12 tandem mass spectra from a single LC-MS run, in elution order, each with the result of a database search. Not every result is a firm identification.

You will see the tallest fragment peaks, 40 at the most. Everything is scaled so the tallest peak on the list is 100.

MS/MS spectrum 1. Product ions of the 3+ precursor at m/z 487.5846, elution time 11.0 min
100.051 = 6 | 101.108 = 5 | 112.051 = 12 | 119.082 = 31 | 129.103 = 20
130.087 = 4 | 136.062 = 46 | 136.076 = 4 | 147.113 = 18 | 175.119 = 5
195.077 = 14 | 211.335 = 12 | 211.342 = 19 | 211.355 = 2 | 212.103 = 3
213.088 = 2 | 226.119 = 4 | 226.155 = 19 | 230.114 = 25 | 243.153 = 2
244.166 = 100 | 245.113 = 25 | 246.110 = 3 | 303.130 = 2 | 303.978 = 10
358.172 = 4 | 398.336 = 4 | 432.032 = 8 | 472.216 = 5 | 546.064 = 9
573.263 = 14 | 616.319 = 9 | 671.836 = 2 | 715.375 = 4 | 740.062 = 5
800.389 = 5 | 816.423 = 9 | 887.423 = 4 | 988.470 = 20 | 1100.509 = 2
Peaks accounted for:
147.113 y1
244.166 y2
715.375 y6
816.423 y7
616.319 y11^2
230.114 b2
129.103 y1-18
130.087 y1-17
226.155 y2-18
671.836 y12-17^2
212.103 b2-18
213.088 b2-17
303.130 int(TSN)
358.172 int(KND)
472.216 int(NKND)
101.108 imm K
Assignment: TQTSNITNKNDPK
ID confidence: 0.90
Competing matches: none

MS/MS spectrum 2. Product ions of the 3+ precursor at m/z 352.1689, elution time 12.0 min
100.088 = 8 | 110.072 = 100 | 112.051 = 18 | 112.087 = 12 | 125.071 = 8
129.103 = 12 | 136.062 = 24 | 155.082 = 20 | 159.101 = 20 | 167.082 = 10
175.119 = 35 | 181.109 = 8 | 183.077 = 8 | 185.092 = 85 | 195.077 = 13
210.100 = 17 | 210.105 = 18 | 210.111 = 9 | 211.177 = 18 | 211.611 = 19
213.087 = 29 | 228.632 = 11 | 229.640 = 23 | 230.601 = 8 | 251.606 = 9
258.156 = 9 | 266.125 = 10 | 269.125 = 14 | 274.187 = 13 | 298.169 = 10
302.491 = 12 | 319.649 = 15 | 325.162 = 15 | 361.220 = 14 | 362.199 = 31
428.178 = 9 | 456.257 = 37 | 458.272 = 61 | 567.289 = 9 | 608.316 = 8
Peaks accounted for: nothing assigned
Assignment: unidentified

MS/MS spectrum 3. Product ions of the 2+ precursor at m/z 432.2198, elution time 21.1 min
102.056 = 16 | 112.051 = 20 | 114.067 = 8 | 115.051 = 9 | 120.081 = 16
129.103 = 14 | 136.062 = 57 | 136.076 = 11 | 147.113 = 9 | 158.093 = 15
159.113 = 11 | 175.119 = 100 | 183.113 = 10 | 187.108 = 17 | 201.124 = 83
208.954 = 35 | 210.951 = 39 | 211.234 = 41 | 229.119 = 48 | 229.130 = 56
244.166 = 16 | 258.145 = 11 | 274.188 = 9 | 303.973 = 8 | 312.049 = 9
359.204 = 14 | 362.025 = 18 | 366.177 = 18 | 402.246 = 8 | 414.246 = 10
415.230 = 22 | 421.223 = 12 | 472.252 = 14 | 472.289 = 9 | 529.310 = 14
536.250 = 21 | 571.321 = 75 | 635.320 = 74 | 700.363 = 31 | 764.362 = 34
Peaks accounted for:
175.119 y1
274.188 y2
421.223 y3
536.250 y4
635.320 y5
764.362 y6
229.119 b2
158.093 y1-17
472.252 y4-64
571.321 y5-64
700.363 y6-64
201.124 a2
102.056 imm E
Assignment: VEVDM(ox)VR
ID confidence: 0.99
Competing matches: none

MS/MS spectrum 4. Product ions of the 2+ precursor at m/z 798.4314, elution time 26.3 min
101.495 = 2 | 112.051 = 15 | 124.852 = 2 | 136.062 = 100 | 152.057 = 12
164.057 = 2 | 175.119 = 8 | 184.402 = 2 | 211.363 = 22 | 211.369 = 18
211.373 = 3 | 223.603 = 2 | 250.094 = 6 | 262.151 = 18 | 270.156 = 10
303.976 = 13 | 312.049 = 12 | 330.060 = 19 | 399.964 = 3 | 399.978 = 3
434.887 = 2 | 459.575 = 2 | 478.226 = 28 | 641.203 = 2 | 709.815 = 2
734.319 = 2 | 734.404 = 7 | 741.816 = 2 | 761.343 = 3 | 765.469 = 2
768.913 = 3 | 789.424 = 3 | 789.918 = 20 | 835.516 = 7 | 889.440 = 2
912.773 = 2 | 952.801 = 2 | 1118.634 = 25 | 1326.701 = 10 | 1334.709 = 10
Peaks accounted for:
175.119 y1
262.151 y2
478.226 y4
761.343 y7
889.440 y8
1326.701 y12
270.156 b2
835.516 b7
1118.634 b10
1334.709 b12
789.424 precursor-18^2
789.918 precursor-17^2
Assignment: (ac)-ARPIQVKPADSESR
ID confidence: 0.90
Competing matches: none

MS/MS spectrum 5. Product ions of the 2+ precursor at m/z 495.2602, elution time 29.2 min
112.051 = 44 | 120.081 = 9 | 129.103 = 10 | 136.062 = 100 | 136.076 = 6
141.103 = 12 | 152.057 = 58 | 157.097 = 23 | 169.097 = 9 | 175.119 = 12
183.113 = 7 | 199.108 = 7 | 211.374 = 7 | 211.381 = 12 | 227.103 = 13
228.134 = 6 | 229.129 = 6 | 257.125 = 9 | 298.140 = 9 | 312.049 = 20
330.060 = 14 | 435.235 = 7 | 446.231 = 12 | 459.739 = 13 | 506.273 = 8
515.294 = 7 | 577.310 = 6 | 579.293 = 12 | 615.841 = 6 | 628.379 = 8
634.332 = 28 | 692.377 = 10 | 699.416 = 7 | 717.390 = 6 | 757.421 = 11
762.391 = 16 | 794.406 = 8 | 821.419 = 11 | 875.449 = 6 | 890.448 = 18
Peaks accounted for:
175.119 y1
579.293 y5
692.377 y6
821.419 y7
459.739 y8^2
169.097 b2
298.140 b3
515.294 y5-64
628.379 y6-64
757.421 y7-64
141.103 a2
Assignment: APEILM(ox)GSR
ID confidence: 0.85
Competing matches: none

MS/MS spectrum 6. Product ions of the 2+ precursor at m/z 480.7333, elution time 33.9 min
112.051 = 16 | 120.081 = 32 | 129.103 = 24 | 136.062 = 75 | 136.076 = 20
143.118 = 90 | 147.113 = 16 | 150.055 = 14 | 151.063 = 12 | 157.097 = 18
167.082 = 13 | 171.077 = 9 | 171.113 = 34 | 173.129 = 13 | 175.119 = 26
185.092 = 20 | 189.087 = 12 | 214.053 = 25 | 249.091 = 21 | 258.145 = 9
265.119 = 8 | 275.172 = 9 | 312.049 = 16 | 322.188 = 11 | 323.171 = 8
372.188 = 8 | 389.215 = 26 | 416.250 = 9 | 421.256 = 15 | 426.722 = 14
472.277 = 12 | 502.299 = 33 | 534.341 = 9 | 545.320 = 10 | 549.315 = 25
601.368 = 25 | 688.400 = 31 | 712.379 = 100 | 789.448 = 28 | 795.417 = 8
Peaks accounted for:
175.119 y1
322.188 y2
421.256 y3
549.315 y4
712.379 y5
249.091 b2
795.417 y6-64
185.092 b2-64
120.081 imm F
136.076 imm Y
Assignment: TM(ox)YQVFR
ID confidence: 0.99
Competing matches: none
Another precursor seems to contribute: GLTSVINQK (2+, m/z 480.28): y1 147.113, b2 171.113, y2 275.172, y3 389.215, y4 502.299, y5 601.368, y6 688.400, y7 789.448

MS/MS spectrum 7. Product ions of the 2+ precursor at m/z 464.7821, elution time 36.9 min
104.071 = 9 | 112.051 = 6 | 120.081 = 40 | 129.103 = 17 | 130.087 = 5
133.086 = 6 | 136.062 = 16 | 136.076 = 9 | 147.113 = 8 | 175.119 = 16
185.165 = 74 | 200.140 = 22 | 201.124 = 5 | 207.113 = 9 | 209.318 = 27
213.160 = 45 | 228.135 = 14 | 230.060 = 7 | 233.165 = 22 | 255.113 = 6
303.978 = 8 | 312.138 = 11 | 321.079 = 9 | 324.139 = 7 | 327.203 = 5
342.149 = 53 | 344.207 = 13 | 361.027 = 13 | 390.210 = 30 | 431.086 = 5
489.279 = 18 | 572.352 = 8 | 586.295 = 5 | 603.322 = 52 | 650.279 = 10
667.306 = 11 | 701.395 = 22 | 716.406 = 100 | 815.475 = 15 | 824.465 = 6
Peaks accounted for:
175.119 y1
390.210 y4
489.279 y5
603.322 y6
716.406 y7
815.475 y8
213.160 b2
586.295 y6-17
185.165 a2
200.140 int(IN-28)
228.135 int(IN)
327.203 int(VIN)
Assignment: IVINVGGTR
ID confidence: 0.90
Competing matches: none

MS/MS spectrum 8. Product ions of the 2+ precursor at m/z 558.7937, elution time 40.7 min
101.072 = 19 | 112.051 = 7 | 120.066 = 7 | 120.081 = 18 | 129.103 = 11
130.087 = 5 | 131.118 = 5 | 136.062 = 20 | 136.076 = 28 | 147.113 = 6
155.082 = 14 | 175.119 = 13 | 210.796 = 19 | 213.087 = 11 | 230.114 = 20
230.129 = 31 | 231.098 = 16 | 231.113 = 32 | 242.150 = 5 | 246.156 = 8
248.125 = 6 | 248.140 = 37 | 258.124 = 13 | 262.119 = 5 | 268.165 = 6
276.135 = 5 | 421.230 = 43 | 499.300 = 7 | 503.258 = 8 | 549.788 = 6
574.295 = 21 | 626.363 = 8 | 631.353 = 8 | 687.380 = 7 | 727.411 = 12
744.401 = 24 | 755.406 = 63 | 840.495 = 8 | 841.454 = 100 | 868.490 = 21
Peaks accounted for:
175.119 y1
246.156 y2
503.258 y4
574.295 y5
687.380 y6
744.401 y7
841.454 y8
421.230 y8^2
276.135 b2
258.124 b2-18
101.072 a1
248.140 a2
549.788 precursor-18^2
155.082 int(PG)
242.150 int(GLA)
268.165 int(PGL)
120.081 imm F
Assignment: QFPGLAQEAR
ID confidence: 0.99
Competing matches: none

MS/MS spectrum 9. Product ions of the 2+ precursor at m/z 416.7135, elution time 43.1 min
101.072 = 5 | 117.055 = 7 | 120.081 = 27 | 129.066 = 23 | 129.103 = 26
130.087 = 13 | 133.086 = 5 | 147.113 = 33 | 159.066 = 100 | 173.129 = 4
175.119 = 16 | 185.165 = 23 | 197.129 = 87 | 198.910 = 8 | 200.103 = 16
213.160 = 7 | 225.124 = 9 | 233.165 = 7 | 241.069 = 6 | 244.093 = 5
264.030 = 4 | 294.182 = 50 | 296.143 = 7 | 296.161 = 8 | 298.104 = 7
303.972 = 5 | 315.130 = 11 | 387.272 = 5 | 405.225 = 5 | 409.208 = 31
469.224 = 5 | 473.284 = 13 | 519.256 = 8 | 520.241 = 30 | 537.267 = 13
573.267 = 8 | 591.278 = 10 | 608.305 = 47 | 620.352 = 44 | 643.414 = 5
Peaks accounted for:
175.119 y1
520.241 y4
200.103 b2
296.161 b3-17
101.072 a1
Assignment: QAIEESR
ID confidence: 0.90
Competing matches: none

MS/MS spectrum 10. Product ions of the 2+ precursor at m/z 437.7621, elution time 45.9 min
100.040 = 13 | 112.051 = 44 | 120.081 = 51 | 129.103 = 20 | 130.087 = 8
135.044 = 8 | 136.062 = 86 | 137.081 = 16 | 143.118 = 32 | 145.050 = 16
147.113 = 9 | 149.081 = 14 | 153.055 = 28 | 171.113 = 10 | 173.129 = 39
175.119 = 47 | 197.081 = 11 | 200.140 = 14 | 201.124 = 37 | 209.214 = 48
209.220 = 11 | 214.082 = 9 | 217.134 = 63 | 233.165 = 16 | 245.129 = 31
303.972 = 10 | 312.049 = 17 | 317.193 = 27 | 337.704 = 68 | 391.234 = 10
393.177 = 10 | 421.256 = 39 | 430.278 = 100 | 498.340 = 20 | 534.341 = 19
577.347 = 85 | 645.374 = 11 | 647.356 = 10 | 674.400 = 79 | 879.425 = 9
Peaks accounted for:
175.119 y1
317.193 y3
430.278 y4
577.347 y5
674.400 y6
337.704 y6^2
201.124 b2
173.129 a2
217.134 int(PF-28)
245.129 int(PF)
120.081 imm F
Assignment: LSPFLAAR
ID confidence: 0.99
Competing matches: none

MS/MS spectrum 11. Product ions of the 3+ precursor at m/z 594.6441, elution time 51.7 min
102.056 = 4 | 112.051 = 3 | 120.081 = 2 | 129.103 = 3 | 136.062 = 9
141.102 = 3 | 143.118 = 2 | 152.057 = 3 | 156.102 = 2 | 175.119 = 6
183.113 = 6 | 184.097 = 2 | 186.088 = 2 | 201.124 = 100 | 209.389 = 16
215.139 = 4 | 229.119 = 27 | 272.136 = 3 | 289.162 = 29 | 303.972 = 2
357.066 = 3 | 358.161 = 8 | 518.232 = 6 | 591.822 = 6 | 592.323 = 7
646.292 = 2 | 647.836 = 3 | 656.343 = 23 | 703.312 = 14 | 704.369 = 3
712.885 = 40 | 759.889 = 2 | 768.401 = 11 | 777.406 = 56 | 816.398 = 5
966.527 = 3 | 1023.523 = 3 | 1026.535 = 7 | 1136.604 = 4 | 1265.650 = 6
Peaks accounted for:
175.119 y1
289.162 y2
518.232 y4
646.292 y5
703.312 y6
816.398 y7
1026.535 y9
591.822 y10^2
656.343 y11^2
712.885 y12^2
777.406 y13^2
229.119 b2
358.161 b3
966.527 b8
272.136 y2-17
704.369 y12-17^2
768.401 y13-18^2
201.124 a2
186.088 int(GQ)
102.056 imm E
592.323 y10^2 isotope
Assignment: DLEIERPILGQNDNR
ID confidence: 0.99
Competing matches: none

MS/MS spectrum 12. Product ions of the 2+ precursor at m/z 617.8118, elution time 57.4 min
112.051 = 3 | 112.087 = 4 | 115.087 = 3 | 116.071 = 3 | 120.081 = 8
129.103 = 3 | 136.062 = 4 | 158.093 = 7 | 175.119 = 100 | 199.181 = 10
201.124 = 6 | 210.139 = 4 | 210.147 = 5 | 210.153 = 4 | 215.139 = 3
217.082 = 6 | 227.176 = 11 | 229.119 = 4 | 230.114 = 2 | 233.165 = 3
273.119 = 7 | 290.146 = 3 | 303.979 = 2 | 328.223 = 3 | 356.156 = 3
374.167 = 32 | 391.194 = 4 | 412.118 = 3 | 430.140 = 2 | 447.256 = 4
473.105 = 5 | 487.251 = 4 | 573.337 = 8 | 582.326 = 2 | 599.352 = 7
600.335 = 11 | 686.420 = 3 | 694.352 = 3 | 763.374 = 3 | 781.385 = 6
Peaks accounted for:
175.119 y1
158.093 y1-17
112.087 imm R-17
Assignment: SGDIQM(ox)LLEGR
ID confidence: 0.45
Competing matches: SGGATIEELTEK 0.10

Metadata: Taxonomy: Mus musculus. Sample conditions: material: brain hemisphere dissociated cells; genotype: wild type (R6/2 littermate); treatment: UV cross-linked (254 nm); extract: oligo(dT) pull-down of RNA-bound peptides; method: Q Exactive HF, C18 nanoLC, DDA. Protease: trypsin. For these spectra the fragmentation method was HCD.